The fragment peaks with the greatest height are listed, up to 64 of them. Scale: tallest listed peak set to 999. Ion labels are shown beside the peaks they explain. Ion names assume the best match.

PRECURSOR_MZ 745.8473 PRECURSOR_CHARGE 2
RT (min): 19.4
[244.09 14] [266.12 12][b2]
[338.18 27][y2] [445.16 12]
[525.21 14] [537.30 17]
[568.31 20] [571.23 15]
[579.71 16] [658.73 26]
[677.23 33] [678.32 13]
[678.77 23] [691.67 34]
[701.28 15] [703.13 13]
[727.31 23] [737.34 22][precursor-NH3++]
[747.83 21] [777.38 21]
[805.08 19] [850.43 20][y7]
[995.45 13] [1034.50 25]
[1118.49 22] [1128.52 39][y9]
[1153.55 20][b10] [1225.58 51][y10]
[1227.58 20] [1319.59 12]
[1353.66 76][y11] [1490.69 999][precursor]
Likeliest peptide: HQPDYNVAIDYR
Confidence: 0.90
Mods: none; Precursor error: -10.0 ppm; Explained intensity: 74%; Backbone bonds with an ion: 5 of 11; From protein: NADH dehydrogenase [ubiquinone] iron-sulfur protein 4, mitochondrial (PDIGIT_LOCUS5568, A0A9W4UAA2); Species: Periconia digitata; Precursor neutral mass: 1489.680 Da; Order taken from the database: D4-Y5, N6-D10, Y11-R12

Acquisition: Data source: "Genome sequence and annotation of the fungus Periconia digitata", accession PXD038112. The sample was obtained from Periconia digitata. Experimental condition: strain: Y3 (CNCM I-4278); material: mycelium. Proteins were proteolysed with trypsin. For these measurements the instrument was timsTOF Pro.